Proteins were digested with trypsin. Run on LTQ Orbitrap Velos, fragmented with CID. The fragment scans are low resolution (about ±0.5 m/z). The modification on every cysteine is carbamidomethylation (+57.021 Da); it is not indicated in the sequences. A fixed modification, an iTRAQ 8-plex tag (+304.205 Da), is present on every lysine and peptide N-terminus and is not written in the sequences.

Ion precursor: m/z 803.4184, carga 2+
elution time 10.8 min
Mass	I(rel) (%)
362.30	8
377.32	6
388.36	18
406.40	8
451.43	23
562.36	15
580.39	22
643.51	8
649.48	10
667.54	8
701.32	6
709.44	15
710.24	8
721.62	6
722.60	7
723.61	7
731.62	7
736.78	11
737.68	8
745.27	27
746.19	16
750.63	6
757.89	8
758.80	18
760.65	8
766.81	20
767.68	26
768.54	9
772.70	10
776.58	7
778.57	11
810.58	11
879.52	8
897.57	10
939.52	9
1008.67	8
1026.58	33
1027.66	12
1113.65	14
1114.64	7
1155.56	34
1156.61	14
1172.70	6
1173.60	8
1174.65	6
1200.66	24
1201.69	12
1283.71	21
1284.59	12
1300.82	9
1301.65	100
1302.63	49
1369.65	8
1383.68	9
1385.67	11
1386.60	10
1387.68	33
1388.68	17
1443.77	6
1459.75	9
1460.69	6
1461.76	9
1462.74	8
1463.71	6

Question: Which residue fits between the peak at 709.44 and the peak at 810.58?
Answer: The step is 101.14; threonine (T) has residue mass 101.05 and matches it.

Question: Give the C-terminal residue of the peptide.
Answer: It is lysine (K).

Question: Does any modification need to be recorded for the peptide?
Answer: No reportable modification.

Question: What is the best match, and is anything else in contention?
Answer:
1) TSSSETEEK: good

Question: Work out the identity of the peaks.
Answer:
| m/z | ion |
|---|---|
| 451.43 | y1 |
| 709.44 | y3 |
| 810.58 | y4 |
| 939.52 | y5 |
| 1026.58 | y6 |
| 1113.65 | y7 |
| 1200.66 | y8 |
| 406.40 | b1 |
| 667.54 | b4 |
| 897.57 | b6 |
| 1155.56 | b8 |
| 562.36 | b3-H2O |
| 649.48 | b4-H2O |
| 879.52 | b6-H2O |
| 580.39 | b3 or y2 |
| 1008.67 | y6-H2O or b7-H2O |
| 1027.66 | y6 isotope |
| 1114.64 | y7 isotope |
| 1156.61 | b8 isotope |
| 1201.69 | y8 isotope |

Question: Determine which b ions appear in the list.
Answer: b1, b4, b6 and b8.

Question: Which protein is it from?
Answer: CD2-associated protein (Cd2ap, F1LRS8, Rattus norvegicus), residues 231 to 239.